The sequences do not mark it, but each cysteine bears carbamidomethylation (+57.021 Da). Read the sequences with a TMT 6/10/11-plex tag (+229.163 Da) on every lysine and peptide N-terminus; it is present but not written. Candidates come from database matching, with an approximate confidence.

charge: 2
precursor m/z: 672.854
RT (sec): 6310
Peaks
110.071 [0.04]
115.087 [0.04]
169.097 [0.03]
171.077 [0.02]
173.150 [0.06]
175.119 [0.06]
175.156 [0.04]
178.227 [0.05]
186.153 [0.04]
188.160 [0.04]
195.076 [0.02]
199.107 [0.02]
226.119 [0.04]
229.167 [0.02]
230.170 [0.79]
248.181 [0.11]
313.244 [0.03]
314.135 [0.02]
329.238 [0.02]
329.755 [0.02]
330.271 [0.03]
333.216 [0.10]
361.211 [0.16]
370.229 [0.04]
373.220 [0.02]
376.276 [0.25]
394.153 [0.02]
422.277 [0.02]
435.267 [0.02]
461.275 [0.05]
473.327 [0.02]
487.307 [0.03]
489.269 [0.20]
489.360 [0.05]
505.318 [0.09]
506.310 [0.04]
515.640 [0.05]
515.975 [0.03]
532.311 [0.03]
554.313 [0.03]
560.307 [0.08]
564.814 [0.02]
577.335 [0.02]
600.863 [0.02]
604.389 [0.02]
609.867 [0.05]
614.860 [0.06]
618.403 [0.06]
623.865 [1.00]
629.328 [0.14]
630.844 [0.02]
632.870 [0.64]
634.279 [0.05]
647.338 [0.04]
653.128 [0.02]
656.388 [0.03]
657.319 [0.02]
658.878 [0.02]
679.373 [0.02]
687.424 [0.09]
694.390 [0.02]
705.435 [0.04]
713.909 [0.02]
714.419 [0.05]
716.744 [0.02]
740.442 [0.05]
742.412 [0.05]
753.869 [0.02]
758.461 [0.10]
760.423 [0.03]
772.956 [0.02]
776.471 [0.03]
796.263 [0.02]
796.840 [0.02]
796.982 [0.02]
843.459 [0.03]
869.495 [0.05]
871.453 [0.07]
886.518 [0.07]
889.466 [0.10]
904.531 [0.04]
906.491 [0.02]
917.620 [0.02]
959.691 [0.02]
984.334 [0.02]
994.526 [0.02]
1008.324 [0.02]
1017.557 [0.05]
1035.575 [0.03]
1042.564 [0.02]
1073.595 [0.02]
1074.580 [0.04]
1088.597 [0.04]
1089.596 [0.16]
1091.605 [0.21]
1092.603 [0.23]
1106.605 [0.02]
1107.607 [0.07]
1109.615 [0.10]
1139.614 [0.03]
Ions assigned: 623.865: p-H3PO4++ | 230.170: tag ion | 376.276: y1 | 489.269: b2 | 361.211: b1 | 629.328: b4-H3PO4 | 333.216: a1 | 758.461: y5-H3PO4 | 687.424: y4-H3PO4 | 505.318: y2 | 560.307: b3 | 871.453: b6-H3PO4 | 886.518: y6-H3PO4 | 618.403: y3 | 461.275: a2 | 742.412: b5-H3PO4 | 487.307: y2-H2O | 532.311: a3
Possible identities: {"MQAS[Phospho]IEK": "99%"}
Protein: Nucleophosmin (Npm1, Q61937)

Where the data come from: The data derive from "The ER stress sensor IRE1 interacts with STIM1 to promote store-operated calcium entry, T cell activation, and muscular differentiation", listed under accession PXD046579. Organism of origin: Mus musculus. Experimental condition: strain: mouse embryonic fibroblasts; material: cells; medium: 25 mM glucose medium; extract: Fe-NTA phosphopeptide enrichment; mixed genotypes: IRE1 knockout and IRE1 knockout with IRE1-HA re-expression. Protein cleavage by trypsin. These are HCD spectra acquired on Orbitrap Fusion Lumos.